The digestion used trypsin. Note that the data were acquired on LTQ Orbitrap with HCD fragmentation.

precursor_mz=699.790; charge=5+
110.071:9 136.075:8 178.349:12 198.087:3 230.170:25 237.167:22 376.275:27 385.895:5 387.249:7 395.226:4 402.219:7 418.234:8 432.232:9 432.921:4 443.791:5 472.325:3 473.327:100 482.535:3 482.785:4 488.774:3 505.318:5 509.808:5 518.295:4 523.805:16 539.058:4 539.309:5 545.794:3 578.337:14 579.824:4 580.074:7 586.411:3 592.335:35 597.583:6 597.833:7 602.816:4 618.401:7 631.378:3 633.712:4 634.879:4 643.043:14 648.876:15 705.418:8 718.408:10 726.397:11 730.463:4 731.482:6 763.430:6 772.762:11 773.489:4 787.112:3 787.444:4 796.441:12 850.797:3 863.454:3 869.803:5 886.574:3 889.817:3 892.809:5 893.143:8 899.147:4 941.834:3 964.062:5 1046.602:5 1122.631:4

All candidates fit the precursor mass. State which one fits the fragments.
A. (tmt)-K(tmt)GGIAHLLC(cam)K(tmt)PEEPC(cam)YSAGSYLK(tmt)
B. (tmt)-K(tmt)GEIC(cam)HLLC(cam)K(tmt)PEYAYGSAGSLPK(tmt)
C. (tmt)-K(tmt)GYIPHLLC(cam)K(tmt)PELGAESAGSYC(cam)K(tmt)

Result: B, (tmt)-K(tmt)GEIC(cam)HLLC(cam)K(tmt)PEYAYGSAGSLPK(tmt). Matching b and y ions: 1 for A, 23 for B and 1 for C.

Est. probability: 99%
Marked peaks:
m/z 110.071: immonium H
m/z 136.075: immonium Y
m/z 230.170: tag ion
m/z 237.167: y2^2
m/z 376.275: y1
m/z 387.249: b3^2
m/z 395.226: b6^3
m/z 432.921: b7^3
m/z 443.791: b4^2
m/z 473.327: y2
m/z 518.295: internal C(cam)K(tmt)
m/z 523.805: b5^2
m/z 586.411: y3
m/z 592.335: b6^2
m/z 631.378: internal LC(cam)K(tmt)
m/z 643.043: b10^3
m/z 648.876: b7^2
m/z 705.418: b8^2
m/z 718.408: b12^3
m/z 730.463: y5
m/z 772.762: b13^3
m/z 773.489: b3
m/z 796.441: b14^3
m/z 850.797: b15^3
m/z 869.803: b16^3
m/z 886.574: b4
m/z 964.062: b10^2
m/z 1046.602: b5
Likely also present: (tmt)-GDPIGGHINNYLLEK(tmt), 3+, precursor 700.06. Ions: b2 402.219, y2 505.318, y3 618.401, b6 726.397, y4 731.482, b7 863.454, y7 1122.631